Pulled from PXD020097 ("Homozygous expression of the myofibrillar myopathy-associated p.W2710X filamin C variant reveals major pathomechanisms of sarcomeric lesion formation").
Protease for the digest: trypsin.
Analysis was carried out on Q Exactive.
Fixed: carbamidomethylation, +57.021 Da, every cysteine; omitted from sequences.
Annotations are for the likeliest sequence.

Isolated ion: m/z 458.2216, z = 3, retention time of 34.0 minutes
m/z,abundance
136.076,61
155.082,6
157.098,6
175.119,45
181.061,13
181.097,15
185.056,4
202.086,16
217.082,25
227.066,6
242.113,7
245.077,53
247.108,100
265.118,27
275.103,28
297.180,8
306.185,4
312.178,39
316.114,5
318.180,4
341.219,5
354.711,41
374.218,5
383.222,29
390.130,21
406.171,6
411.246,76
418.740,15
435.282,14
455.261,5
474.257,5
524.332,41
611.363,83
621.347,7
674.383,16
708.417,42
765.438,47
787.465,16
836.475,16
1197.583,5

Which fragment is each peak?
[(175.12, "y1"), (312.18, "y2"), (411.25, "y3"), (524.33, "y4"), (611.36, "y5"), (306.19, "y5^2+"), (708.42, "y6"), (354.71, "y6^2+"), (765.44, "y7"), (383.22, "y7^2+"), (836.48, "y8"), (418.74, "y8^2+"), (297.18, "y5-H2O^2+"), (374.22, "y7-H2O^2+"), (474.26, "y9-H2O^2+"), (275.10, "b2-H2O"), (390.13, "b3-H2O"), (265.12, "a2"), (155.08, "internal GP"), (217.08, "internal DE-CO"), (227.07, "internal DE-H2O"), (242.11, "internal GPS"), (245.08, "internal DE"), (316.11, "internal DEA"), (136.08, "immonium Y")]

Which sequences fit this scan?
EYDEAGPSIVHR, 99%

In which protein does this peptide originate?
Actin, alpha skeletal muscle (Acta1, P68134), residues 363 to 374; number of other genes with the same peptide: 3.